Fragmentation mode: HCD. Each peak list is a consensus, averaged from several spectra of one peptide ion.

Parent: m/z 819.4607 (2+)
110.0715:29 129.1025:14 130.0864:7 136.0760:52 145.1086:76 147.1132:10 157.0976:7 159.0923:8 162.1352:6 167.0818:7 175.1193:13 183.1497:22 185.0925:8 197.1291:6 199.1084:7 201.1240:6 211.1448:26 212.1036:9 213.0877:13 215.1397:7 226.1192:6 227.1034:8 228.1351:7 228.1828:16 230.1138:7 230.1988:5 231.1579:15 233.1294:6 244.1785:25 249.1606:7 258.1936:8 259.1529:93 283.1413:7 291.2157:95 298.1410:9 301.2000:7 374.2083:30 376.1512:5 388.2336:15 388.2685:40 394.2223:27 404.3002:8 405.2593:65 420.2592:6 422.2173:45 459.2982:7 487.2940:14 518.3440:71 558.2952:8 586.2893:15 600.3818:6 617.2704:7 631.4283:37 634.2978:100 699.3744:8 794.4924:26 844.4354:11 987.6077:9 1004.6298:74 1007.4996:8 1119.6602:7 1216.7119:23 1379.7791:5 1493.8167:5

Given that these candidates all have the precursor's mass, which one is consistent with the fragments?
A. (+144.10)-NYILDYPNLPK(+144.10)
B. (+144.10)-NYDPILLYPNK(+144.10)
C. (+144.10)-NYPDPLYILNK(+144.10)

C fits best. Matched b and y ions per candidate: 6 for A, 8 for B and 14 for C.

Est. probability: 0.99
Fragment matches: 136.0760 Imm-Y, 145.1086 cleaved tag, 183.1497 int PL-CO, 185.0925 int PD-CO, 211.1448 int PL, 213.0877 int PD, 228.1351 int LN, 231.1579 a_1, 259.1529 b_1, 291.2157 y_1, 374.2083 int PLY, 376.1512 int YPD, 388.2336 y_2-NH3, 394.2223 a_2, 405.2593 y_2, 422.2173 b_2, 487.2940 int PLYI, 518.3440 y_3, 586.2893 int PDPLY, 600.3818 int PLYIL, 617.2704 b_4-NH3, 631.4283 y_4, 634.2978 b_4, 699.3744 int PDPLYI, 794.4924 y_5, 844.4354 b_6, 987.6077 y_7-NH3, 1004.6298 y_7, 1007.4996 b_7, 1119.6602 y_8, 1216.7119 y_9, 1379.7791 y_10